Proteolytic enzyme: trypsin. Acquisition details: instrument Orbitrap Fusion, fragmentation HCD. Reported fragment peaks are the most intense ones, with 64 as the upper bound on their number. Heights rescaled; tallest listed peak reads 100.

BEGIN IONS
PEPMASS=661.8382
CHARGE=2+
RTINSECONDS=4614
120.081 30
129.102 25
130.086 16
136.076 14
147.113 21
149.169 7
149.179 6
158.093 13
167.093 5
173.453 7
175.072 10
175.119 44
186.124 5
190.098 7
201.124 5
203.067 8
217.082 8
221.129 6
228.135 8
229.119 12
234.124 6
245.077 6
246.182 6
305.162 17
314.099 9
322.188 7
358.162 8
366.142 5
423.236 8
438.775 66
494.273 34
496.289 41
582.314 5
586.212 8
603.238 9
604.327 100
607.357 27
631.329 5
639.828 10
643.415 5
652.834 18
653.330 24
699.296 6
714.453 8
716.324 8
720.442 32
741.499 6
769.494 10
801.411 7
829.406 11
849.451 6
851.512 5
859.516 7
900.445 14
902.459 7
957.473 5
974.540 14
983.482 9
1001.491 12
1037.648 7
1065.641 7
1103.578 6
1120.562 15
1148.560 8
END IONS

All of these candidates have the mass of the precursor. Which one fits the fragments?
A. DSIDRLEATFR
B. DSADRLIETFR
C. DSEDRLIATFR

Best fit: C
b and y ions matched: 10 for A, 8 for B and 16 for C.

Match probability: 99%
Fragment matches:
- y1, 175.119
- y2, 322.188
- y3, 423.236
- y4, 494.273
- y5, 607.357
- y6, 720.442
- y7^2, 438.775
- y8^2, 496.289
- y10^2, 604.327
- b2, 203.067
- b5, 603.238
- b6, 716.324
- b7, 829.406
- b8, 900.445
- b9, 1001.491
- b10, 1148.560
- y1-NH3, 158.093
- y2-NH3, 305.162
- y7-NH3, 859.516
- y8-NH3, 974.540
- y9-NH3, 1103.578
- b3-H2O, 314.099
- b5-NH3, 586.212
- b6-NH3, 699.296
- b9-H2O, 983.482
- a2, 175.072
- a7, 801.411
- a10, 1120.562
- prec-H2O^2, 652.834
- prec-NH3^2, 653.330
- int(SE), 217.082
- int(ED), 245.077
- immonium F, 120.081